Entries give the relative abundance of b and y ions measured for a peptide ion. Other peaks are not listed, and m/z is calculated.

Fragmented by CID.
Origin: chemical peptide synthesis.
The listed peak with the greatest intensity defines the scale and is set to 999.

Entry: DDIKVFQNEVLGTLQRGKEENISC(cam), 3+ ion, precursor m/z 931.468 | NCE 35
m_z = 266.0805; intensity = 11; annotation = y2+
m_z = 344.1452; intensity = 33; annotation = b3+
m_z = 379.1646; intensity = 11; annotation = y3+
m_z = 440.1975; intensity = 11; annotation = y7++
m_z = 468.7082; intensity = 11; annotation = y8++
m_z = 472.2402; intensity = 33; annotation = b4+
m_z = 480.7429; intensity = 11; annotation = b8++
m_z = 493.2075; intensity = 22; annotation = y4+
m_z = 545.2642; intensity = 33; annotation = b9++
m_z = 546.7587; intensity = 22; annotation = y9++
m_z = 571.3086; intensity = 121; annotation = b5+
m_z = 594.7984; intensity = 33; annotation = b10++
m_z = 622.2501; intensity = 33; annotation = y5+
m_z = 651.3405; intensity = 33; annotation = b11++
m_z = 667.3301; intensity = 33; annotation = y11++
m_z = 679.8512; intensity = 22; annotation = b12++
m_z = 717.8539; intensity = 55; annotation = y12++
m_z = 718.3770; intensity = 66; annotation = b6+
m_z = 730.3750; intensity = 66; annotation = b13++
m_z = 746.3646; intensity = 110; annotation = y13++
m_z = 751.2927; intensity = 44; annotation = y6+
m_z = 802.9067; intensity = 66; annotation = y14++
m_z = 846.4356; intensity = 99; annotation = b7+
m_z = 850.9464; intensity = 132; annotation = b15++
m_z = 852.4409; intensity = 132; annotation = y15++
m_z = 879.3876; intensity = 88; annotation = y7+
m_z = 916.9622; intensity = 99; annotation = y16++
m_z = 936.4091; intensity = 22; annotation = y8+
m_z = 957.5076; intensity = 44; annotation = b17++
m_z = 960.4785; intensity = 44; annotation = b8+
m_z = 973.9836; intensity = 187; annotation = y17++
m_z = 1021.5551; intensity = 66; annotation = b18++
m_z = 1038.0129; intensity = 154; annotation = y18++
m_z = 1086.0764; intensity = 110; annotation = b19++
m_z = 1089.5211; intensity = 77; annotation = b9+
m_z = 1092.5103; intensity = 88; annotation = y9+
m_z = 1111.5471; intensity = 999; annotation = y19++
m_z = 1150.5977; intensity = 154; annotation = b20++
m_z = 1161.0813; intensity = 801; annotation = y20++
m_z = 1188.5895; intensity = 66; annotation = b10+
m_z = 1207.6191; intensity = 121; annotation = b21++
m_z = 1220.5688; intensity = 44; annotation = y10+
m_z = 1225.1288; intensity = 198; annotation = y21++
m_z = 1264.1611; intensity = 132; annotation = b22++
m_z = 1301.6736; intensity = 33; annotation = b11+
m_z = 1307.6772; intensity = 88; annotation = b23++
m_z = 1333.6528; intensity = 22; annotation = y11+
m_z = 1358.6951; intensity = 33; annotation = b12+
m_z = 1434.7006; intensity = 22; annotation = y12+
m_z = 1491.7220; intensity = 44; annotation = y13+
m_z = 1604.8060; intensity = 22; annotation = y14+

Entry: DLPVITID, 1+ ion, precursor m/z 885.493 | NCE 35
m_z = 326.1711; intensity = 37; annotation = b3+
m_z = 425.2395; intensity = 185; annotation = b4+
m_z = 461.2606; intensity = 111; annotation = y4+
m_z = 538.3235; intensity = 629; annotation = b5+
m_z = 639.3712; intensity = 666; annotation = b6+
m_z = 657.3818; intensity = 666; annotation = y6+
m_z = 752.4553; intensity = 999; annotation = b7+
m_z = 770.4658; intensity = 148; annotation = y7+

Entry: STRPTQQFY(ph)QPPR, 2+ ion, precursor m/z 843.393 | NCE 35
m_z = 272.1717; intensity = 20; annotation = y2+
m_z = 345.1881; intensity = 440; annotation = b3+
m_z = 369.2245; intensity = 689; annotation = y3+
m_z = 400.2065; intensity = 20; annotation = b7++
m_z = 442.2408; intensity = 10; annotation = b4+
m_z = 473.7407; intensity = 10; annotation = b8++
m_z = 497.2831; intensity = 100; annotation = y4+
m_z = 508.2235; intensity = 20; annotation = y7++
m_z = 543.2885; intensity = 50; annotation = b5+
m_z = 572.2528; intensity = 20; annotation = y8++
m_z = 595.2555; intensity = 40; annotation = b9++
m_z = 622.7766; intensity = 20; annotation = y9++
m_z = 659.2848; intensity = 30; annotation = b10++
m_z = 671.3471; intensity = 330; annotation = b6+
m_z = 740.3127; intensity = 340; annotation = y5+
m_z = 749.3536; intensity = 310; annotation = y11++
m_z = 756.3376; intensity = 60; annotation = b12++
m_z = 799.4057; intensity = 639; annotation = b7+
m_z = 887.3811; intensity = 260; annotation = y6+
m_z = 946.4741; intensity = 140; annotation = b8+
m_z = 1015.4397; intensity = 10; annotation = y7+
m_z = 1189.5038; intensity = 200; annotation = b9+
m_z = 1244.5460; intensity = 100; annotation = y9+
m_z = 1317.5624; intensity = 989; annotation = b10+
m_z = 1341.5988; intensity = 999; annotation = y10+
m_z = 1414.6151; intensity = 40; annotation = b11+
m_z = 1511.6678; intensity = 30; annotation = b12+

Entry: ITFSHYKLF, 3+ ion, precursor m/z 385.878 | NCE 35
m_z = 166.0863; intensity = 20; annotation = y1+
m_z = 215.1390; intensity = 150; annotation = b2+
m_z = 279.1703; intensity = 20; annotation = y2+
m_z = 285.6679; intensity = 10; annotation = y4++
m_z = 293.6528; intensity = 20; annotation = b5++
m_z = 354.1974; intensity = 50; annotation = y5++
m_z = 362.2074; intensity = 20; annotation = b3+
m_z = 397.7134; intensity = 40; annotation = y6++
m_z = 439.2320; intensity = 30; annotation = b7++
m_z = 471.2476; intensity = 919; annotation = y7++
m_z = 495.7740; intensity = 20; annotation = b8++
m_z = 521.7715; intensity = 999; annotation = y8++
m_z = 570.3286; intensity = 30; annotation = y4+

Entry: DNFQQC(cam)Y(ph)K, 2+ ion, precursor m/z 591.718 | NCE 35
m_z = 230.0771; intensity = 410; annotation = b2+
m_z = 339.6195; intensity = 20; annotation = y4++
m_z = 377.1456; intensity = 310; annotation = b3+
m_z = 390.1425; intensity = 250; annotation = y2+
m_z = 403.6488; intensity = 40; annotation = y5++
m_z = 477.1830; intensity = 999; annotation = y6++
m_z = 505.2041; intensity = 310; annotation = b4+
m_z = 534.2045; intensity = 450; annotation = y7++
m_z = 550.1731; intensity = 749; annotation = y3+
m_z = 633.2627; intensity = 170; annotation = b5+
m_z = 678.2317; intensity = 559; annotation = y4+
m_z = 793.2933; intensity = 110; annotation = b6+
m_z = 806.2903; intensity = 270; annotation = y5+
m_z = 953.3587; intensity = 599; annotation = y6+
m_z = 1036.3230; intensity = 370; annotation = b7+
m_z = 1067.4016; intensity = 30; annotation = y7+

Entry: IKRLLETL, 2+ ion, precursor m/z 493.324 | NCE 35
m_z = 233.1496; intensity = 200; annotation = y2+
m_z = 242.1863; intensity = 20; annotation = b2+
m_z = 312.7314; intensity = 20; annotation = b5++
m_z = 362.1922; intensity = 90; annotation = y3+
m_z = 377.2527; intensity = 80; annotation = b6++
m_z = 398.2874; intensity = 80; annotation = b3+
m_z = 427.7766; intensity = 999; annotation = b7++
m_z = 436.7818; intensity = 420; annotation = y7++
m_z = 475.2762; intensity = 160; annotation = y4+
m_z = 511.3715; intensity = 50; annotation = b4+
m_z = 588.3603; intensity = 10; annotation = y5+
m_z = 624.4556; intensity = 270; annotation = b5+
m_z = 744.4614; intensity = 180; annotation = y6+
m_z = 753.4981; intensity = 400; annotation = b6+
m_z = 854.5458; intensity = 50; annotation = b7+
m_z = 872.5564; intensity = 60; annotation = y7+